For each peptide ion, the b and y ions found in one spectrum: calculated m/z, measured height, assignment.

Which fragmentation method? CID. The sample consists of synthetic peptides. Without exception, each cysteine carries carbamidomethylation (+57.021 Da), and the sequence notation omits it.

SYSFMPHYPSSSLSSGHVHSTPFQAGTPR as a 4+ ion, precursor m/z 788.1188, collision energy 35
1484.651 / 1 [b13]
1371.567 / 1 [b12]
1297.665 / 1 [y12]
1267.612 / 2 [y24^2+]
1261.066 / 6 [b23^2+]
1219.086 / 2 [y23^2+]
1198.596 / 3 [y11]
1187.531 / 2 [b22^2+]
1150.556 / 4 [y22^2+]
1139.005 / 29 [b21^2+]
1088.481 / 4 [b20^2+]
1069.025 / 19 [y21^2+]
1061.537 / 6 [y10]
1044.965 / 10 [b19^2+]
1021.479 / 5 [y28^3+]
1020.498 / 3 [y20^2+]
1013.419 / 3 [b8]
992.452 / 3 [b28^3+]
976.982 / 5 [y19^2+]
974.505 / 5 [y9]
967.124 / 100 [y27^3+]
960.101 / 5 [b27^3+]
938.114 / 28 [y26^3+]
933.466 / 6 [y18^2+]
926.902 / 7 [b17^2+]
907.411 / 19 [b25^3+]
889.950 / 17 [y17^2+]
883.732 / 28 [b24^3+]
873.458 / 17 [y8]
858.372 / 2 [b16^2+]
850.355 / 5 [b7]
845.411 / 66 [y24^3+]
841.046 / 10 [b23^3+]
833.408 / 29 [y16^2+]
829.861 / 2 [b15^2+]
813.060 / 11 [y23^3+]
776.405 / 13 [y7]
767.373 / 5 [y22^3+]
759.672 / 17 [b21^3+]
746.376 / 3 [y14^2+]
742.829 / 5 [b13^2+]
725.990 / 14 [b20^3+]
717.865 / 7 [y13^2+]
713.296 / 17 [b6]
696.979 / 3 [b19^3+]
686.287 / 2 [b12^2+]
651.657 / 2 [y19^3+]
649.336 / 1 [y12^2+]
642.771 / 5 [b11^2+]
629.337 / 15 [y6]
618.270 / 2 [b17^3+]
616.244 / 5 [b5]
599.802 / 3 [y11^2+]
555.739 / 2 [b9^2+]
531.272 / 2 [y10^2+]
501.278 / 17 [y5]
497.920 / 1 [y14^3+]
487.756 / 1 [y9^2+]
485.203 / 2 [b4]
437.233 / 17 [y8^2+]
430.241 / 12 [y4]
425.681 / 1 [b7^2+]
400.204 / 2 [y11^3+]
373.219 / 5 [y3]
338.135 / 3 [b3]
251.103 / 2 [b2]

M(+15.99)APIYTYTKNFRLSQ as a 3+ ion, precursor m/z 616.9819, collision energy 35
856.391 / 1 [b7]
851.935 / 4 [b14^2+]
815.933 / 100 [y13^2+]
808.419 / 1 [b13^2+]
767.407 / 3 [y12^2+]
764.405 / 1 [y6]
710.865 / 3 [y11^2+]
629.333 / 1 [y10^2+]
219.080 / 3 [b2]

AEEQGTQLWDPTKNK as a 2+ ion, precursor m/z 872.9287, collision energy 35
1598.745 / 3 [b14]
1484.702 / 3 [b13]
1356.607 / 1 [b12]
1287.669 / 18 [y11]
1230.648 / 6 [y10]
1158.506 / 39 [b10]
1129.600 / 7 [y9]
1043.479 / 12 [b9]
1001.541 / 17 [y8]
888.457 / 17 [y7]
857.400 / 16 [b8]
837.410 / 4 [y14^2+]
799.876 / 1 [b14^2+]
772.889 / 28 [y13^2+]
744.316 / 7 [b7]
742.854 / 2 [b13^2+]
708.367 / 10 [y12^2+]
702.378 / 26 [y6]
644.338 / 3 [y11^2+]
616.257 / 3 [b6]
615.828 / 1 [y10^2+]
587.351 / 100 [y5]
515.210 / 2 [b5]
490.298 / 2 [y4]
458.188 / 2 [b4]
389.251 / 3 [y3]
330.130 / 1 [b3]
261.156 / 3 [y2]

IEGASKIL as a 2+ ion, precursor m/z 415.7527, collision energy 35
717.414 / 9 [y7]
699.404 / 15 [b7]
588.372 / 100 [y6]
586.320 / 4 [b6]
531.350 / 3 [y5]
460.313 / 6 [y4]
458.225 / 4 [b5]
373.281 / 2 [y3]
371.193 / 4 [b4]
359.211 / 4 [y7^2+]
350.205 / 4 [b7^2+]
300.155 / 2 [b3]
245.186 / 3 [y2]
243.134 / 57 [b2]
132.102 / 4 [y1]

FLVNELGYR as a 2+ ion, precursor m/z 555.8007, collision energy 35
963.526 / 4 [y8]
936.483 / 3 [b8]
850.442 / 100 [y7]
773.419 / 2 [b7]
751.373 / 65 [y6]
716.398 / 10 [b6]
637.330 / 17 [y5]
603.314 / 9 [b5]
508.288 / 33 [y4]
482.267 / 3 [y8^2+]
474.271 / 5 [b4]
425.725 / 11 [y7^2+]
395.204 / 32 [y3]
360.228 / 10 [b3]
338.182 / 8 [y2]
261.160 / 39 [b2]
175.119 / 2 [y1]

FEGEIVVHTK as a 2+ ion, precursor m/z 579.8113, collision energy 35
1012.510 / 6 [b9]
1011.547 / 4 [y9]
911.462 / 13 [b8]
882.504 / 100 [y8]
825.483 / 7 [y7]
774.403 / 6 [b7]
696.440 / 40 [y6]
675.335 / 10 [b6]
583.356 / 2 [y5]
506.759 / 8 [b9^2+]
484.288 / 25 [y4]
463.182 / 23 [b4]
441.756 / 28 [y8^2+]
385.219 / 17 [y3]
348.724 / 4 [y6^2+]
334.140 / 7 [b3]
277.118 / 32 [b2]
248.160 / 6 [y2]

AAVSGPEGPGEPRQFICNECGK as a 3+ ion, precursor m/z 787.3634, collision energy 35
1109.504 / 11 [y20^2+]
1059.970 / 87 [y19^2+]
1016.454 / 67 [y18^2+]
998.963 / 1 [b19^2+]
987.943 / 100 [y17^2+]
952.437 / 11 [b11]
939.417 / 3 [y16^2+]
934.441 / 3 [b18^2+]
880.365 / 1 [y7]
877.420 / 1 [b17^2+]
874.896 / 30 [y15^2+]
846.385 / 29 [y14^2+]
769.348 / 7 [y12^2+]
767.281 / 3 [y6]
740.863 / 3 [b15^2+]
704.827 / 26 [y11^2+]
669.320 / 4 [b8]
612.299 / 4 [b7]
386.203 / 5 [b5]
329.182 / 3 [b4]
242.150 / 1 [b3]

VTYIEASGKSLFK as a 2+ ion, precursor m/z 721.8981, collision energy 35
1296.683 / 24 [b12]
1242.673 / 15 [y11]
1149.615 / 8 [b11]
1079.609 / 22 [y10]
1036.531 / 4 [b10]
966.525 / 75 [y9]
949.499 / 8 [b9]
837.483 / 49 [y8]
821.404 / 3 [b8]
766.446 / 34 [y7]
764.383 / 2 [b7]
679.414 / 21 [y6]
677.350 / 8 [b6]
672.364 / 20 [y12^2+]
648.845 / 4 [b12^2+]
622.392 / 39 [y5]
621.840 / 100 [y11^2+]
606.313 / 6 [b5]
575.311 / 2 [b11^2+]
540.308 / 13 [y10^2+]
494.297 / 16 [y4]
483.766 / 4 [y9^2+]
477.271 / 6 [b4]
475.253 / 4 [b9^2+]
419.245 / 3 [y8^2+]
407.265 / 4 [y3]
364.187 / 5 [b3]
340.211 / 2 [y6^2+]
294.181 / 7 [y2]